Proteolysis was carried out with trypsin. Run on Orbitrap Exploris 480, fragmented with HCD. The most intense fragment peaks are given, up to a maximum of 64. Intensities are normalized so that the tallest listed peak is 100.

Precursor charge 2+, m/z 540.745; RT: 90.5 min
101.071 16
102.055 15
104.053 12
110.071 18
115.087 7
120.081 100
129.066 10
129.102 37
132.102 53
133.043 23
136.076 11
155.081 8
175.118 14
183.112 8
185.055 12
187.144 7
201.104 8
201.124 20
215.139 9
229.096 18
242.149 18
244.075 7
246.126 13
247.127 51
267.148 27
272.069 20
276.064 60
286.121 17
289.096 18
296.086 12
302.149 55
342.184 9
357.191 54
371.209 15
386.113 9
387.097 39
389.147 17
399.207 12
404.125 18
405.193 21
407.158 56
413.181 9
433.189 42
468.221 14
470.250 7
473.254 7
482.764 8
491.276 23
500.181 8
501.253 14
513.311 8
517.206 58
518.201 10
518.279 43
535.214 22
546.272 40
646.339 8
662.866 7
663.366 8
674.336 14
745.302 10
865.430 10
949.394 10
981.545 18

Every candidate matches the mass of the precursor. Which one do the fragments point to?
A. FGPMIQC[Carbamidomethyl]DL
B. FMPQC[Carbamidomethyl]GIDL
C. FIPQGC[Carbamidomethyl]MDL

Option A, FGPMIQC[Carbamidomethyl]DL.

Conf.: very strong, 99%
Peak annotations:
imm Q 101.071
imm M 104.053
imm F 120.081
y(1) 132.102
imm C(cam) 133.043
internal-GP 155.081
internal-IQ 242.149
y(2) 247.127
internal-C[Carbamidomethyl]D 276.064
internal-GPM 286.121
internal-QC[Carbamidomethyl] 289.096
b(3) 302.149
internal-PMI 342.184
y(3)-H2O 389.147
internal-GPMI 399.207
internal-QC[Carbamidomethyl]D 404.125
a(4) 405.193
y(3) 407.158
b(4) 433.189
y(4)-H2O 517.206
a(5) 518.279
y(4) 535.214
b(5) 546.272
a(6) 646.339
b(6) 674.336
internal-PMIQC[Carbamidomethyl]D 745.302
b(8) 949.394